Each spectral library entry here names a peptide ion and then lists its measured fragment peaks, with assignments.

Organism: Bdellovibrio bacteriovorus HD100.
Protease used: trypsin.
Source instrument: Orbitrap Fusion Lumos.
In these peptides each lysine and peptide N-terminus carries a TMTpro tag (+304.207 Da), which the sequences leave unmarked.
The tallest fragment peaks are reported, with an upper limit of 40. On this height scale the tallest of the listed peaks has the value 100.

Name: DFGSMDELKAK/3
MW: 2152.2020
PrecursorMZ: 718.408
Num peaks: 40
226.82 15
226.83 7
230.17 32
305.21 18 intact tag
388.29 10
418.30 9
420.24 27 b1
451.32 31 y1
522.36 25 y2
531.38 7
534.37 8 y4++
565.36 12
598.89 18 y5++
615.38 7
660.42 9
664.43 13
711.36 8 b4
774.47 8
816.43 18 b9++
851.95 11 b10++
867.49 15 y10++
881.95 12
925.00 11
957.43 26 b6
962.53 17
991.03 11
996.54 30
998.54 41
999.54 100
1086.47 14 b7
1199.55 8 b8
1477.74 7
1578.85 7
1579.85 9
1769.93 7
1824.95 6
1830.94 12
1838.95 15
1842.97 34
1844.97 41
Estimated confidence: 0.99

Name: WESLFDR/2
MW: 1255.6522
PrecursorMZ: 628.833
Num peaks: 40
175.12 56 y1
226.12 6
226.82 51
226.83 19
227.10 6
230.17 12
243.41 5
263.10 6
273.12 10 y2-NH3
290.15 6 y2
305.21 11 intact tag
390.30 5
394.73 12
420.19 10 y3-NH3
430.25 15
449.27 6
451.32 42
491.29 13 b1
534.36 8
562.35 68
564.40 15
620.33 17 b2
637.33 25 y5
707.37 27 b3
727.47 7
788.45 10
820.45 17 b4
859.49 7
930.52 7
952.97 5
1027.49 7
1078.50 18
1082.54 20 b6
1083.52 11
1094.52 8
1095.52 100
1099.53 86
1101.54 68
1124.52 7
1127.52 8
Estimated confidence: 0.99